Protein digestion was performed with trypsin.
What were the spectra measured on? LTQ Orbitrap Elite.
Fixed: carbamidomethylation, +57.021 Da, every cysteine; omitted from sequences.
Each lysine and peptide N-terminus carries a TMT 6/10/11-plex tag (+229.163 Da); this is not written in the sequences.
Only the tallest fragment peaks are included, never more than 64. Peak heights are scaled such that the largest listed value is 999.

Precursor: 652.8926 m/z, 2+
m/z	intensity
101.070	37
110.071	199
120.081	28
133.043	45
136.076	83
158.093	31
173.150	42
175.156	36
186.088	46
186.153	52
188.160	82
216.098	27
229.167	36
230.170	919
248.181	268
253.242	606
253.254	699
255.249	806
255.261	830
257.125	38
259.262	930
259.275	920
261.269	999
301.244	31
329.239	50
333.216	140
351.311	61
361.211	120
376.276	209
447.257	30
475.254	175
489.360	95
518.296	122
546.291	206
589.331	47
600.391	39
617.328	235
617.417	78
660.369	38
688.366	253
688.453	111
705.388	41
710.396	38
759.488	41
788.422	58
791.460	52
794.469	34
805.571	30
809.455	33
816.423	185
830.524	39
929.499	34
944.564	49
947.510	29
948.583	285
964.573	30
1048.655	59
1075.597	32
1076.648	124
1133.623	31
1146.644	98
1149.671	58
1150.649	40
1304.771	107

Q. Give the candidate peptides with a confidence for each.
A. MNAAAQLK
Estimated probability: 0.99

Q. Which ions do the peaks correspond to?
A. y1 = 376.276, y2 = 489.360, y3 = 617.417, y4 = 688.453, y5 = 759.488, y6 = 830.524, y7 = 944.564, b1 = 361.211, b2 = 475.254, b3 = 546.291, b4 = 617.328, b5 = 688.366, b6 = 816.423, b7 = 929.499, y3-NH3 = 600.391, a1 = 333.216, a2 = 447.257, a3 = 518.296, a4 = 589.331, a5 = 660.369, p = 1304.771, Imm-Q = 101.070, tag ion = 230.170